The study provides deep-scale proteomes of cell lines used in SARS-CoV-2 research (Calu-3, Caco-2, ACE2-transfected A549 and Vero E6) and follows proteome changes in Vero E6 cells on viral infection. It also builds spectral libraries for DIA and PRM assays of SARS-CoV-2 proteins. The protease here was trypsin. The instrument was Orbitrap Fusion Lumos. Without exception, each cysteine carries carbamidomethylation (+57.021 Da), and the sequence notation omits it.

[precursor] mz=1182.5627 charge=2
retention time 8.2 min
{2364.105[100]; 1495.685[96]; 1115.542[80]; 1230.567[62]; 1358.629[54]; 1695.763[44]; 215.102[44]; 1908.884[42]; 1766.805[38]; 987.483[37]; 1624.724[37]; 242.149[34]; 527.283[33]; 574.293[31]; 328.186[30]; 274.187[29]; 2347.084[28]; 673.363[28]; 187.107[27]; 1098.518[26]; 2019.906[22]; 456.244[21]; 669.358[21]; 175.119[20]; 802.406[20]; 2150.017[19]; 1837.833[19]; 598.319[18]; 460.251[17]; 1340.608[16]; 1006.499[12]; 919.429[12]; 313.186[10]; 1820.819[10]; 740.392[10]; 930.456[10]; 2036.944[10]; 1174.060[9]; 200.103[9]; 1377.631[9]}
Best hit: DVLQAAAAEHQDQGQEVNGEVR [near certain]
Modifications: none; Calculated monoisotopic mass: 2363.1102 Da; Precursor error: +0.3 ppm; Bond coverage: 19 of 21; Measured neutral mass: 2363.111 Da; Stretches of unproven order: D1-V2, G19-E20
Peak annotations:
- 175.12: y(1)
- 274.19: y(2)
- 460.25: y(4)
- 574.29: y(5)
- 673.36: y(6)
- 802.41: y(7)
- 930.46: y(8)
- 987.48: y(9)
- 1115.54: y(10)
- 1230.57: y(11)
- 1358.63: y(12)
- 1495.69: y(13)
- 1624.72: y(14)
- 1695.76: y(15)
- 1766.81: y(16)
- 1837.83: y(17)
- 919.43: y(17)++
- 1908.88: y(18)
- 2036.94: y(19)
- 2150.02: y(20)
- 215.10: b(2)
- 328.19: b(3)
- 456.24: b(4)
- 527.28: b(5)
- 598.32: b(6)
- 669.36: b(7)
- 740.39: b(8)
- 1006.50: b(10)
- 1377.63: b(13)
- 1098.52: y(10)-NH3
- 1340.61: y(12)-H2O
- 1820.82: y(17)-NH3
- 2019.91: y(19)-NH3
- 187.11: a(2)
- 2364.11: prec
- 200.10: internal QA
- 242.15: internal LQ
- 313.19: internal LQA